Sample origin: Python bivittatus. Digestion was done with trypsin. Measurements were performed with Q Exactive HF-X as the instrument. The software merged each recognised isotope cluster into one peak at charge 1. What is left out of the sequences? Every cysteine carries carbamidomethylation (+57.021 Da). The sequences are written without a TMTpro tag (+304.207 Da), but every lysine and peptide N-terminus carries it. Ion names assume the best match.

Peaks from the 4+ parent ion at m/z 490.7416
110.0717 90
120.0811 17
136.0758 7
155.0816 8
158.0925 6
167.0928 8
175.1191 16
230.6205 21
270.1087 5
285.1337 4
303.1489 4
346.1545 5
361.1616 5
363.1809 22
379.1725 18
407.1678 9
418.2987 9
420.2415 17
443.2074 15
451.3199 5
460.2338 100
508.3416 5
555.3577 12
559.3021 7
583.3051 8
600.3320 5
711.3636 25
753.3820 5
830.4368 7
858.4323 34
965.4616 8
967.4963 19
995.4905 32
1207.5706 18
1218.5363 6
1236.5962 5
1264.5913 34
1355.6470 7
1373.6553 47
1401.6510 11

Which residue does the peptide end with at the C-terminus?
The residue is arginine (R).

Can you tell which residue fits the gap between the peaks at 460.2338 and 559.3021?
The gap is 99.0683, which matches valine (V), residue mass 99.0684.

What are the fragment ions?
175.1191 y1 +R | 363.1809 y3 +GM | 460.2338 y4 +P | 230.6205 y4²⁺ | 559.3021 y5 +V | 753.3820 y7 +GH | 965.4616 y9 +PD | 420.2415 b1 +D | 583.3051 b2 +Y | 711.3636 b3 +Q | 858.4323 b4 +F | 995.4905 b5 +H | 1207.5706 b7 +PD | 1264.5913 b8 +G | 1401.6510 b9 +H | 158.0925 y1-NH3 | 346.1545 y3-NH3 | 443.2074 y4-NH3 | 830.4368 a4 | 967.4963 a5 | 1236.5962 a8 | 1373.6553 a9 | 155.0816 int PG | 270.1087 int PDG | 285.1337 int FH | 407.1678 int HPDG | 110.0717 H immonium | 120.0811 F immonium | 136.0758 Y immonium

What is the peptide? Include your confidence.
DYQFHPDGHVPGMR
Match probability: 0.99

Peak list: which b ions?
b1, b2, b3, b4, b5, b7, b8 and b9.

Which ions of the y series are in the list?
y1, y3, y4, y5, y7 and y9.